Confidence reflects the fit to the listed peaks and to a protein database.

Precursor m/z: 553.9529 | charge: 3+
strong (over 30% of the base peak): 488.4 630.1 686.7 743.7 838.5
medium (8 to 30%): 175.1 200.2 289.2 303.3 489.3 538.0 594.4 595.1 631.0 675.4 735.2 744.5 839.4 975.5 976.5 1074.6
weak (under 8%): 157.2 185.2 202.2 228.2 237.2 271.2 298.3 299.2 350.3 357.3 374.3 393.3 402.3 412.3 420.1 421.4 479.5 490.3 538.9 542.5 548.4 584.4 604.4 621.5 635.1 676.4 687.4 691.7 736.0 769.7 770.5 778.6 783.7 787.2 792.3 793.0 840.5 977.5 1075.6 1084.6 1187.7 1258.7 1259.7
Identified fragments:
303.3 → y2 +KR
489.3 → y4 +GE
604.4 → y5 +D
675.4 → y6 +A
838.5 → y7 +Y
975.5 → y8 +H
488.4 → y8 2+
1074.6 → y9 +V
538.0 → y9 2+
1187.7 → y10 +L
594.4 → y10 2+
1258.7 → y11 +A
630.1 → y11 2+
686.7 → y12 2+ +I
289.2 → b3 +SSN
402.3 → b4 +I
271.2 → b3-H2O
175.1 → b2 or y1
743.7 → y13 2+ or b14 2+
490.3 → y4 isotope
676.4 → y6 isotope
839.4 → y7 isotope
976.5 → y8 isotope
1075.6 → y9 isotope
1259.7 → y11 isotope
Best candidate: SSNIALVHYADGEKR
Chance of being right: 99%
Formula: C71H114N22O24
Calculated monoisotopic mass: 1658.8376 Da
Precursor error: -0.5 ppm
Share of listed intensity explained: 70%
Bonds covered: 10 of 14
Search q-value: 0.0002
Neutral mass: 1658.837 Da
Order not fixed by the main ion series: S1-N3, G12-E13, K14-R15

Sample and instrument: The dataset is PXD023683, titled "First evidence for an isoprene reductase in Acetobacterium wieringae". Conditions of this sample: organism: enrichment culture (Acetobacterium wieringae and Comamonas sp.); material: cells; medium: H2/bicarbonate minimal medium; treatment: no isoprene; time: 10 days. The proteins underwent trypsin digestion. Run on Orbitrap Fusion Lumos, fragmented with HCD. Fragment masses are of low resolution, good to about 0.5 m/z.